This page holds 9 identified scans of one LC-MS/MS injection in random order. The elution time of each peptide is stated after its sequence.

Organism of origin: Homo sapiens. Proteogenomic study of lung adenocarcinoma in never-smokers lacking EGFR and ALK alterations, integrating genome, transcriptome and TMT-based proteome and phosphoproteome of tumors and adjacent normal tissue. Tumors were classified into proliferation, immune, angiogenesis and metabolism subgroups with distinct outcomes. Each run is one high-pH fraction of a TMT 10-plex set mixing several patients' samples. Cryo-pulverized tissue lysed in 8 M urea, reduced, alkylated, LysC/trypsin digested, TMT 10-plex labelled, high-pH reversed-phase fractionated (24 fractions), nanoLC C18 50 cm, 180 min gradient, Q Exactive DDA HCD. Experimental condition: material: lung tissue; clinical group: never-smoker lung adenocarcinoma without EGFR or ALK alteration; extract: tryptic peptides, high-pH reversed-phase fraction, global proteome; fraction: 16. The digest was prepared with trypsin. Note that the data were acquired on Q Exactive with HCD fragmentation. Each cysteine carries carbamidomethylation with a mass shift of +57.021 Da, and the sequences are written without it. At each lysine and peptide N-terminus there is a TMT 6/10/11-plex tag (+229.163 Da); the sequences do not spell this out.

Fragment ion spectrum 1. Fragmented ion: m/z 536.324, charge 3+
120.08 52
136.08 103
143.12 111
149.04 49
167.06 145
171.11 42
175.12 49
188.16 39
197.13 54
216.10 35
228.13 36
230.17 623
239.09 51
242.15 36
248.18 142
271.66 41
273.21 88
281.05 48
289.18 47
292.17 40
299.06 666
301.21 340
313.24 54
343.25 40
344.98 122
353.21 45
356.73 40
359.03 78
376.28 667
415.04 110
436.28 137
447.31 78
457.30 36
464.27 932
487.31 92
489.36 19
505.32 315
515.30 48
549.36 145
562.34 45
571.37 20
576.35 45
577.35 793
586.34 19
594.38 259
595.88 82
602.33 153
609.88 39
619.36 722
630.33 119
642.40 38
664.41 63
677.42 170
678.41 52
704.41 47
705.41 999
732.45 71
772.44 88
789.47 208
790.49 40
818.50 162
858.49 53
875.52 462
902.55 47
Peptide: AYLQLGINEK 99%
Peak annotations:
120.08 52 ?
136.08 103 Imm-Y
143.12 111 int. LG-CO
149.04 49 ?
167.06 145 ?
171.11 42 int. LG
175.12 49 ?
188.16 39 ?
197.13 54 ?
216.10 35 ?
228.13 36 int. IN
230.17 623 tag ion
239.09 51 ?
242.15 36 int. LQ
248.18 142 ?
271.66 41 ?
273.21 88 a1
281.05 48 ?
289.18 47 ?
292.17 40 ?
299.06 666 ?
301.21 340 b1
313.24 54 ?
343.25 40 ?
344.98 122 ?
353.21 45 ?
356.73 40 ?
359.03 78 ?
376.28 667 y1
415.04 110 ?
436.28 137 a2
447.31 78 ?
457.30 36 ?
464.27 932 b2
487.31 92 y2-H2O
489.36 19 ?
505.32 315 y2
515.30 48 ?
549.36 145 a3
562.34 45 ?
571.37 20 ?
576.35 45 ?
577.35 793 b3
586.34 19 ?
594.38 259 ?
595.88 82 ?
602.33 153 y3-NH3
609.88 39 ?
619.36 722 y3
630.33 119 ?
642.40 38 ?
664.41 63 ?
677.42 170 a4
678.41 52 ?
704.41 47 ?
705.41 999 b4
732.45 71 y4
772.44 88 y5-NH3
789.47 208 y5
790.49 40 ?
818.50 162 b5
858.49 53 b6-NH3
875.52 462 b6
902.55 47 y6
Recorded at 150.3 min

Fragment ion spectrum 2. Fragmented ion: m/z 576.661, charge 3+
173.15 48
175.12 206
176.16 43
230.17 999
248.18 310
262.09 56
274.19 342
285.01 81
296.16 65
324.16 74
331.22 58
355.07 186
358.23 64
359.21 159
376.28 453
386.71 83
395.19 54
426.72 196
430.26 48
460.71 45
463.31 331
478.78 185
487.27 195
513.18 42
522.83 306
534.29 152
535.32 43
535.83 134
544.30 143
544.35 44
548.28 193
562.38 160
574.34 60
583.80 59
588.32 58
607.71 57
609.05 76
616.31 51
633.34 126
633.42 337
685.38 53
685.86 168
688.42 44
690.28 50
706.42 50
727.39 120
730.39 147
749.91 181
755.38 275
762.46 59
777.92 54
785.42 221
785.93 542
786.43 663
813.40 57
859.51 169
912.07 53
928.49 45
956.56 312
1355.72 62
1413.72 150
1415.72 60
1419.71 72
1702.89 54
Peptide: EQERPPEAVSK 99%
Peak annotations:
173.15 48 ?
175.12 206 ?
176.16 43 ?
230.17 999 tag ion
248.18 310 ?
262.09 56 ?
274.19 342 ?
285.01 81 ?
296.16 65 ?
324.16 74 int. PPE
331.22 58 a1
355.07 186 ?
358.23 64 ?
359.21 159 b1
376.28 453 y1
386.71 83 b4^2
395.19 54 int. PPEA
426.72 196 b5-NH3^2
430.26 48 y6^2
460.71 45 ?
463.31 331 y2
478.78 185 y7^2
487.27 195 b2
513.18 42 ?
522.83 306 ?
534.29 152 ?
535.32 43 ?
535.83 134 ?
544.30 143 ?
544.35 44 ?
548.28 193 b7^2
562.38 160 y3
574.34 60 ?
583.80 59 b8^2
588.32 58 a3
607.71 57 ?
609.05 76 ?
616.31 51 b3
633.34 126 b9^2
633.42 337 y4
685.38 53 y10^2
685.86 168 ?
688.42 44 ?
690.28 50 ?
706.42 50 ?
727.39 120 ?
730.39 147 ?
749.91 181 ?
755.38 275 b4-NH3
762.46 59 y5
777.92 54 ?
785.42 221 ?
785.93 542 ?
786.43 663 ?
813.40 57 ?
859.51 169 y6
912.07 53 ?
928.49 45 ?
956.56 312 y7
1355.72 62 ?
1413.72 150 ?
1415.72 60 ?
1419.71 72 ?
1702.89 54 ?
Recorded at 90.0 min

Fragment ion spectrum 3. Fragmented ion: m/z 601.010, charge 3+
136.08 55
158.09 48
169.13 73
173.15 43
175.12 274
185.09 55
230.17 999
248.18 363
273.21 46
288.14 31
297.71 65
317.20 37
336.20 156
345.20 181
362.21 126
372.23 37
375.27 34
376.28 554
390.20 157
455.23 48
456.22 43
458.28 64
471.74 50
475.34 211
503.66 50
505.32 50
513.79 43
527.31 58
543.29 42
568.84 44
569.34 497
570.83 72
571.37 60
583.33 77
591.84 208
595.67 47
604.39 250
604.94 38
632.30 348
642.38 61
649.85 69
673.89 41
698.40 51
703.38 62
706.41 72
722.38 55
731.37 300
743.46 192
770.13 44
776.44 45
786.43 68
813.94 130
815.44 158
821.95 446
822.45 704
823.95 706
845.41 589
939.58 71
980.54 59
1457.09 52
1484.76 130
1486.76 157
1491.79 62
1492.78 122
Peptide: CQGGVNPVREVK 99%
Peak annotations:
136.08 55 ?
158.09 48 ?
169.13 73 ?
173.15 43 ?
175.12 274 ?
185.09 55 ?
230.17 999 tag ion
248.18 363 ?
273.21 46 ?
288.14 31 ?
297.71 65 ?
317.20 37 ?
336.20 156 ?
345.20 181 ?
362.21 126 a1
372.23 37 y4-NH3^2
375.27 34 ?
376.28 554 y1
390.20 157 b1
455.23 48 ?
456.22 43 ?
458.28 64 ?
471.74 50 ?
475.34 211 y2
503.66 50 ?
505.32 50 ?
513.79 43 ?
527.31 58 y7-NH3^2
543.29 42 ?
568.84 44 ?
569.34 497 ?
570.83 72 ?
571.37 60 ?
583.33 77 ?
591.84 208 ?
595.67 47 ?
604.39 250 y3
604.94 38 ?
632.30 348 b4
642.38 61 y10^2
649.85 69 ?
673.89 41 ?
698.40 51 ?
703.38 62 a5
706.41 72 y11^2
722.38 55 ?
731.37 300 b5
743.46 192 y4-NH3
770.13 44 ?
776.44 45 ?
786.43 68 ?
813.94 130 ?
815.44 158 ?
821.95 446 ?
822.45 704 ?
823.95 706 ?
845.41 589 b6
939.58 71 y6-NH3
980.54 59 ?
1457.09 52 ?
1484.76 130 ?
1486.76 157 ?
1491.79 62 ?
1492.78 122 ?
Recorded at 98.4 min

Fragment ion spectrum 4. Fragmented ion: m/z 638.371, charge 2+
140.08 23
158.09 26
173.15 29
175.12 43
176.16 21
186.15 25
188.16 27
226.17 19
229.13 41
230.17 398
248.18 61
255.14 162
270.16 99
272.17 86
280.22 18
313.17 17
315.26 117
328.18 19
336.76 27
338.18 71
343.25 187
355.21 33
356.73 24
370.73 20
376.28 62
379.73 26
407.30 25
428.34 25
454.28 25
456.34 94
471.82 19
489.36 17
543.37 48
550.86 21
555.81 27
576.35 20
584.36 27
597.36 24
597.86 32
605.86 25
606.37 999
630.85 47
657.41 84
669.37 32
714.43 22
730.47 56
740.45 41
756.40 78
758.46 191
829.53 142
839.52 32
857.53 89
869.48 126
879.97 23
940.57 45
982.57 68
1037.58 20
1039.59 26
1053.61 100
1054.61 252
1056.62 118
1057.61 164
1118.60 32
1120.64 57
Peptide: LLSNTVM(+15.99)PR 99%
Peak annotations:
140.08 23 ?
158.09 26 y1-NH3
173.15 29 ?
175.12 43 y1
176.16 21 ?
186.15 25 ?
188.16 27 ?
226.17 19 ?
229.13 41 ?
230.17 398 tag ion
248.18 61 ?
255.14 162 y2-NH3
270.16 99 ?
272.17 86 y2
280.22 18 ?
313.17 17 ?
315.26 117 a1
328.18 19 ?
336.76 27 ?
338.18 71 ?
343.25 187 b1
355.21 33 y3-CH4SO
356.73 24 ?
370.73 20 ?
376.28 62 ?
379.73 26 ?
407.30 25 ?
428.34 25 a2
454.28 25 y4-CH4SO
456.34 94 b2
471.82 19 ?
489.36 17 ?
543.37 48 b3
550.86 21 ?
555.81 27 ?
576.35 20 ?
584.36 27 ?
597.36 24 ?
597.86 32 ?
605.86 25 ?
606.37 999 precursor-CH4SO^2
630.85 47 ?
657.41 84 b4
669.37 32 y6-CH4SO
714.43 22 ?
730.47 56 a5
740.45 41 b5-H2O
756.40 78 y7-CH4SO
758.46 191 b5
829.53 142 a6
839.52 32 b6-H2O
857.53 89 b6
869.48 126 y8-CH4SO
879.97 23 ?
940.57 45 b7-CH4SO
982.57 68 ?
1037.58 20 ?
1039.59 26 ?
1053.61 100 ?
1054.61 252 ?
1056.62 118 ?
1057.61 164 ?
1118.60 32 ?
1120.64 57 ?
Recorded at 121.6 min

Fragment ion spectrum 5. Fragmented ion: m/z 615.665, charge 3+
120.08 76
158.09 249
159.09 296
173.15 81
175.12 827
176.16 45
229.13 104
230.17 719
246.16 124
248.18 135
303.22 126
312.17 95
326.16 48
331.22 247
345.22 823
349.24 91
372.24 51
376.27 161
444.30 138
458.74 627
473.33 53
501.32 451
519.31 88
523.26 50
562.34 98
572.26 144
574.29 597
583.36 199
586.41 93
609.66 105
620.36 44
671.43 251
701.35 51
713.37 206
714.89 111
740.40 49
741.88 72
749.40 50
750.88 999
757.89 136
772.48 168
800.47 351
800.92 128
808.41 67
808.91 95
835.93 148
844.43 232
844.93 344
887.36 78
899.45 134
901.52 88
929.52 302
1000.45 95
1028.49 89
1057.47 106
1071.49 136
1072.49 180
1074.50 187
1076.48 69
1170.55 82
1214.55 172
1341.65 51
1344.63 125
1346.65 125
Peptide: TLGLGEEWRGGDVAR 99%
Peak annotations:
120.08 76 ?
158.09 249 y1-NH3
159.09 296 Imm-W
173.15 81 ?
175.12 827 y1
176.16 45 ?
229.13 104 y2-NH3
230.17 719 tag ion
246.16 124 y2
248.18 135 ?
303.22 126 a1
312.17 95 ?
326.16 48 ?
331.22 247 b1
345.22 823 y3
349.24 91 ?
372.24 51 ?
376.27 161 ?
444.30 138 b2
458.74 627 y8^2
473.33 53 a3
501.32 451 b3
519.31 88 ?
523.26 50 y9^2
562.34 98 ?
572.26 144 ?
574.29 597 y6
583.36 199 ?
586.41 93 ?
609.66 105 precursor-H2O^3
620.36 44 ?
671.43 251 b5
701.35 51 y13^2
713.37 206 y7-NH3
714.89 111 ?
740.40 49 ?
741.88 72 b12-H2O^2
749.40 50 ?
750.88 999 b12^2
757.89 136 y14^2
772.48 168 a6
800.47 351 b6
800.92 128 ?
808.41 67 ?
808.91 95 ?
835.93 148 ?
844.43 232 ?
844.93 344 ?
887.36 78 ?
899.45 134 y8-NH3
901.52 88 a7
929.52 302 b7
1000.45 95 ?
1028.49 89 y9-NH3
1057.47 106 ?
1071.49 136 ?
1072.49 180 ?
1074.50 187 ?
1076.48 69 ?
1170.55 82 ?
1214.55 172 y11-NH3
1341.65 51 ?
1344.63 125 ?
1346.65 125 ?
Recorded at 133.0 min

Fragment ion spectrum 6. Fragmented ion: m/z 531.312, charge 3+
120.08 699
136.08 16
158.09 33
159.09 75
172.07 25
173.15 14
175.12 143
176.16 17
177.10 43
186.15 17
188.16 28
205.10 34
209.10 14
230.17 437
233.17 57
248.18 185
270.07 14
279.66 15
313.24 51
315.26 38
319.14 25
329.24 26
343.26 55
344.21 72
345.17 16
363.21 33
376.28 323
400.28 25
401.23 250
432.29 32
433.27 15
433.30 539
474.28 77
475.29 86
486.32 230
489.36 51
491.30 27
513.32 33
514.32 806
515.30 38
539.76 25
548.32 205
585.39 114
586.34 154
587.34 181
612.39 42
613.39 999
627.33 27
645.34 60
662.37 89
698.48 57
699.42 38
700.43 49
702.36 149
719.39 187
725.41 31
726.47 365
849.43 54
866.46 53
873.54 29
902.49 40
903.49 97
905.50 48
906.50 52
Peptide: NGLVLFGNDGK 99%
Peak annotations:
120.08 699 Imm-F
136.08 16 ?
158.09 33 ?
159.09 75 ?
172.07 25 int. GN
173.15 14 ?
175.12 143 ?
176.16 17 ?
177.10 43 int. FG-CO
186.15 17 ?
188.16 28 ?
205.10 34 int. FG
209.10 14 ?
230.17 437 tag ion
233.17 57 ?
248.18 185 ?
270.07 14 ?
279.66 15 ?
313.24 51 ?
315.26 38 ?
319.14 25 int. FGN
329.24 26 ?
343.26 55 ?
344.21 72 b1
345.17 16 ?
363.21 33 ?
376.28 323 y1
400.28 25 ?
401.23 250 b2
432.29 32 ?
433.27 15 ?
433.30 539 y2
474.28 77 ?
475.29 86 ?
486.32 230 a3
489.36 51 ?
491.30 27 ?
513.32 33 ?
514.32 806 b3
515.30 38 ?
539.76 25 ?
548.32 205 y3
585.39 114 a4
586.34 154 ?
587.34 181 y9-H2O^2
612.39 42 ?
613.39 999 b4
627.33 27 ?
645.34 60 y4-NH3
662.37 89 y4
698.48 57 a5
699.42 38 ?
700.43 49 ?
702.36 149 y5-NH3
719.39 187 y5
725.41 31 ?
726.47 365 b5
849.43 54 y6-NH3
866.46 53 y6
873.54 29 b6
902.49 40 ?
903.49 97 ?
905.50 48 ?
906.50 52 ?
Recorded at 153.9 min

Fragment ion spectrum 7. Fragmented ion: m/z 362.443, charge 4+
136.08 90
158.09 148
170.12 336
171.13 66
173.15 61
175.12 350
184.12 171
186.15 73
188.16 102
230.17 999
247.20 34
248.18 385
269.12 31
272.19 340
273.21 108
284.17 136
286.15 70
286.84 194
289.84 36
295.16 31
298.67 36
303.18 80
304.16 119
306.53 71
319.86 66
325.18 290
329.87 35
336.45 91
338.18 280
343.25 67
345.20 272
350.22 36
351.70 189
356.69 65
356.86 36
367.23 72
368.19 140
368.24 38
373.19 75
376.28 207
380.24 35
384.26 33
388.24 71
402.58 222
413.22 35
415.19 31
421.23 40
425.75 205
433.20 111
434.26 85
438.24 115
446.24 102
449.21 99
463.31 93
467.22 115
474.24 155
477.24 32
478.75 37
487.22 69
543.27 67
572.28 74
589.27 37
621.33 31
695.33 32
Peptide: DEDRLREER 99%
Peak annotations:
136.08 90 ?
158.09 148 y1-NH3
170.12 336 ?
171.13 66 ?
173.15 61 ?
175.12 350 y1
184.12 171 ?
186.15 73 ?
188.16 102 ?
230.17 999 tag ion
247.20 34 ?
248.18 385 ?
269.12 31 ?
272.19 340 ?
273.21 108 ?
284.17 136 ?
286.15 70 y2-H2O
286.84 194 y6^3
289.84 36 ?
295.16 31 y4^2
298.67 36 ?
303.18 80 ?
304.16 119 y2
306.53 71 ?
319.86 66 ?
325.18 290 y7^3
329.87 35 ?
336.45 91 ?
338.18 280 ?
343.25 67 ?
345.20 272 b1
350.22 36 ?
351.70 189 y5^2
356.69 65 ?
356.86 36 ?
367.23 72 ?
368.19 140 y8^3
368.24 38 ?
373.19 75 b4^2
376.28 207 ?
380.24 35 ?
384.26 33 ?
388.24 71 ?
402.58 222 ?
413.22 35 ?
415.19 31 y3-H2O
421.23 40 y6-NH3^2
425.75 205 ?
433.20 111 y3
434.26 85 ?
438.24 115 ?
446.24 102 a2
449.21 99 ?
463.31 93 ?
467.22 115 ?
474.24 155 b2
477.24 32 ?
478.75 37 y7-NH3^2
487.22 69 ?
543.27 67 y8-NH3^2
572.28 74 y4-NH3
589.27 37 b3
621.33 31 ?
695.33 32 ?
Recorded at 67.7 min

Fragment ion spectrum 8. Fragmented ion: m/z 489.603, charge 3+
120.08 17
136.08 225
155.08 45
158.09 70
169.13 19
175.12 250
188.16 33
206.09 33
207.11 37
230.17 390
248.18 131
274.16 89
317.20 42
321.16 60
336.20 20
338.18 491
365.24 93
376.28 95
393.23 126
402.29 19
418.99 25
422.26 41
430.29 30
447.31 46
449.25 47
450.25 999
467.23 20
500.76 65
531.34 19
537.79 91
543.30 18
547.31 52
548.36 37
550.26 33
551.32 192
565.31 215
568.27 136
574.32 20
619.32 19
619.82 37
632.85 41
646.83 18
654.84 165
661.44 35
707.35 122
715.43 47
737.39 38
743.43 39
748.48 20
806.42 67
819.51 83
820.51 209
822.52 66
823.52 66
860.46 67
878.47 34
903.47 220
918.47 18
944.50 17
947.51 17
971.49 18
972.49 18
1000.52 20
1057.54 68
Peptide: YGPPVRTEYR 99%
Peak annotations:
120.08 17 ?
136.08 225 Imm-Y
155.08 45 int. GP
158.09 70 y1-NH3
169.13 19 ?
175.12 250 y1
188.16 33 ?
206.09 33 ?
207.11 37 ?
230.17 390 tag ion
248.18 131 ?
274.16 89 ?
317.20 42 ?
321.16 60 y2-NH3
336.20 20 ?
338.18 491 y2
365.24 93 a1
376.28 95 ?
393.23 126 b1
402.29 19 ?
418.99 25 ?
422.26 41 a2
430.29 30 ?
447.31 46 ?
449.25 47 ?
450.25 999 b2
467.23 20 y3
500.76 65 y8-NH3^2
531.34 19 ?
537.79 91 y9^2
543.30 18 ?
547.31 52 b3
548.36 37 ?
550.26 33 y4-H2O
551.32 192 ?
565.31 215 b8^2
568.27 136 y4
574.32 20 ?
619.32 19 ?
619.82 37 ?
632.85 41 ?
646.83 18 ?
654.84 165 ?
661.44 35 ?
707.35 122 y5-NH3
715.43 47 a5
737.39 38 ?
743.43 39 b5
748.48 20 ?
806.42 67 y6-NH3
819.51 83 ?
820.51 209 ?
822.52 66 ?
823.52 66 ?
860.46 67 ?
878.47 34 ?
903.47 220 y7-NH3
918.47 18 ?
944.50 17 ?
947.51 17 ?
971.49 18 ?
972.49 18 ?
1000.52 20 y8-NH3
1057.54 68 y9-NH3
Recorded at 97.8 min

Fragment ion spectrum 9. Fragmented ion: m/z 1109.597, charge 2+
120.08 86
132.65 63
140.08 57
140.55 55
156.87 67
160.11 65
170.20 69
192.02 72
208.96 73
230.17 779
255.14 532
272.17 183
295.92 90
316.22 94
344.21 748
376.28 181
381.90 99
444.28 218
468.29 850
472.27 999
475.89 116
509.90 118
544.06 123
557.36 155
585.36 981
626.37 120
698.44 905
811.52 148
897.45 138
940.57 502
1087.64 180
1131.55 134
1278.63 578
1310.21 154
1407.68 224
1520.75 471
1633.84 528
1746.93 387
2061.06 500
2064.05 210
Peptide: NQLLLEFSFWNEPVPR 99%
Peak annotations:
120.08 86 Imm-F
132.65 63 ?
140.08 57 ?
140.55 55 ?
156.87 67 ?
160.11 65 ?
170.20 69 ?
192.02 72 ?
208.96 73 ?
230.17 779 tag ion
255.14 532 y2-NH3
272.17 183 y2
295.92 90 ?
316.22 94 a1
344.21 748 b1
376.28 181 ?
381.90 99 ?
444.28 218 a2
468.29 850 y4
472.27 999 b2
475.89 116 ?
509.90 118 ?
544.06 123 ?
557.36 155 a3
585.36 981 b3
626.37 120 ?
698.44 905 b4
811.52 148 b5
897.45 138 y7
940.57 502 b6
1087.64 180 b7
1131.55 134 y9
1278.63 578 y10
1310.21 154 ?
1407.68 224 y11
1520.75 471 y12
1633.84 528 y13
1746.93 387 y14
2061.06 500 ?
2064.05 210 ?
Recorded at 178.4 min